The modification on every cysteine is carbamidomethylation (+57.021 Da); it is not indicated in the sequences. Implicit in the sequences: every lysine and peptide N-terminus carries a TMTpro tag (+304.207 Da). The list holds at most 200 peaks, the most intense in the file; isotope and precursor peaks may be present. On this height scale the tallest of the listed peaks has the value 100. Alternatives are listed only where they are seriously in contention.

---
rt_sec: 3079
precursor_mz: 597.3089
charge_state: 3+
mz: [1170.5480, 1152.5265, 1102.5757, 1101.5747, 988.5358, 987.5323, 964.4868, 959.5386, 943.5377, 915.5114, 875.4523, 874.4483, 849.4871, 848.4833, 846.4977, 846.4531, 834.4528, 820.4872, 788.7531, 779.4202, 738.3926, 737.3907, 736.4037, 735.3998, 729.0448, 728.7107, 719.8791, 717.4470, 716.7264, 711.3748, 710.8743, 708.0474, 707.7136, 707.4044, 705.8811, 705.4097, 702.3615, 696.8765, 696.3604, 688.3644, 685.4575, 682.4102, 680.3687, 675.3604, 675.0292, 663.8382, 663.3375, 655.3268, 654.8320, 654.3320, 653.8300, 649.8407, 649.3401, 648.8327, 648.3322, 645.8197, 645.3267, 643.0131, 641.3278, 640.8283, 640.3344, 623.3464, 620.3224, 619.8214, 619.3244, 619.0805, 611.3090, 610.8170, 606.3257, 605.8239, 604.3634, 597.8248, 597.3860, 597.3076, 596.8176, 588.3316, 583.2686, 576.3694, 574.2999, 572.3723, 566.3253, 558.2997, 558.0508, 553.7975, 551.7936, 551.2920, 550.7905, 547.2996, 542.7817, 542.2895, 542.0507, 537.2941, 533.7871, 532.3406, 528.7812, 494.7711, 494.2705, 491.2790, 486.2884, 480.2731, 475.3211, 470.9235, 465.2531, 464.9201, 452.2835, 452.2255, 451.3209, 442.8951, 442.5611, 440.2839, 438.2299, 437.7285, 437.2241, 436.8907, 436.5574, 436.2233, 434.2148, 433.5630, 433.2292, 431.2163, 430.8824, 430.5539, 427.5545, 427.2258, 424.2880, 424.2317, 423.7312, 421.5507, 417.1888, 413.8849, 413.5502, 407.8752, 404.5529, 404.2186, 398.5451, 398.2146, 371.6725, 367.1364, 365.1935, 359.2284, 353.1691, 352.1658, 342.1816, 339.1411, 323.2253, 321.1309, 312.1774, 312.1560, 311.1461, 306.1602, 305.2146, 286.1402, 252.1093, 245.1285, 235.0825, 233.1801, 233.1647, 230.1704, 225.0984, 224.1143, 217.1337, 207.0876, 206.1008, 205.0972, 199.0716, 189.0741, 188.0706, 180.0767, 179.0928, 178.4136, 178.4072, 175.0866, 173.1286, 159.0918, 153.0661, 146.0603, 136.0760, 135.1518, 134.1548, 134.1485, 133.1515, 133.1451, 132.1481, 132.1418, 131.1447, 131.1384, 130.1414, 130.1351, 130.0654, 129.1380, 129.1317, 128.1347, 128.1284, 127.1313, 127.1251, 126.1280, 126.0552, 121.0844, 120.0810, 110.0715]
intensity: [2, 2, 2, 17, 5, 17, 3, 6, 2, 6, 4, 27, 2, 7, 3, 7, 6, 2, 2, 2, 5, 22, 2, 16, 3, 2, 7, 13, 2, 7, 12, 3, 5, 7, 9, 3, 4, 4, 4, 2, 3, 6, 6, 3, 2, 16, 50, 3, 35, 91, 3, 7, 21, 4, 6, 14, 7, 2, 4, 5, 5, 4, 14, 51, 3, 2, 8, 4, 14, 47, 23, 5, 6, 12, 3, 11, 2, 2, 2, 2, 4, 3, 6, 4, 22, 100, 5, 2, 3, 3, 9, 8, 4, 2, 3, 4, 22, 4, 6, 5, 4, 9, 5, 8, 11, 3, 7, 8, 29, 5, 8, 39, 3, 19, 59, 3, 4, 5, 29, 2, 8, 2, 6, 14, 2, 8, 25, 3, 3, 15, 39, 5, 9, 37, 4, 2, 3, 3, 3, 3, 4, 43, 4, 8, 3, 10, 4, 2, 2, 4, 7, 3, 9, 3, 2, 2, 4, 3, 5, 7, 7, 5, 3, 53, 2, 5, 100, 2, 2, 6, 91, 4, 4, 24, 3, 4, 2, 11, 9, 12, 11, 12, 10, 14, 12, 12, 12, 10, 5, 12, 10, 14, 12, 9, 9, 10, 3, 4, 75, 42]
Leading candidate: FNGGGHINHSIFW
Probability correct: 0.99
Mods: only the fixed ones
Elemental formula: C78[13C]7H117N21[15N]2O20
Bonds covered: 12 of 12
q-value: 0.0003
Species: Homo sapiens
Precursor neutral mass: 1788.905 Da
Stretches of unproven order: none
Annotation:
110.0715 → immonium H
120.0810 → immonium F
121.0844 → immonium F iso1
126.1280 → tag reporter
127.1251 → tag reporter
127.1313 → tag reporter
128.1284 → tag reporter
128.1347 → tag reporter
129.1317 → tag reporter
129.1380 → tag reporter
130.1351 → tag reporter
130.1414 → tag reporter
131.1384 → tag reporter
131.1447 → tag reporter
132.1418 → tag reporter
132.1481 → tag reporter
133.1451 → tag reporter
133.1515 → tag reporter
134.1485 → tag reporter
134.1548 → tag reporter
135.1518 → tag reporter
159.0918 → immonium W
205.0972 → y1+
206.1008 → y1+ iso1
207.0876 → int(HS-H2O)
224.1143 → int(NH-CO)
225.0984 → int(HS)
252.1093 → int(NH)
305.2146 → cleaved tag
321.1309 → int(NHS-H2O)
339.1411 → int(NHS)
352.1658 → y2+
353.1691 → y2+ iso1
365.1935 → int(HIN)
424.2880 → a1+
437.7285 → b6++
438.2299 → b6++ iso1
452.2255 → int(INHS)
452.2835 → b1+
494.2705 → b7++
494.7711 → b7++ iso1
542.2895 → b8-H2O++
542.7817 → b8-NH3++
551.2920 → b8++
551.7936 → b8++ iso1
566.3253 → b2+
597.3076 → precursor+++
610.8170 → b9-H2O++
611.3090 → b9-NH3++
619.8214 → b9++
620.3224 → b9++ iso1
623.3464 → b3+
654.3320 → b10-H2O++
654.8320 → b10-H2O++ iso1
663.3375 → b10++
663.8382 → b10++ iso1
680.3687 → b4+
710.8743 → b11-H2O++
711.3748 → b11-H2O++ iso1
719.8791 → b11++
737.3907 → b5+
738.3926 → b5+ iso1
846.4531 → a6+
874.4483 → b6+
875.4523 → b6+ iso1
959.5386 → a7+
987.5323 → b7+
988.5358 → b7+ iso1
1101.5747 → b8+
1102.5757 → b8+ iso1

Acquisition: Organism of origin: Homo sapiens. The sample: strain: HCT116; material: cell lysate; extract: soluble fraction after 48-58 °C heat gradient; multiplexed treatments: water control, O-acetyl-ADP-ribose, ADP-ribose, nicotinamide, NAD, AMP (1 mM each). Proteins were cut into peptides with trypsin. Acquired on Orbitrap Fusion Lumos with HCD.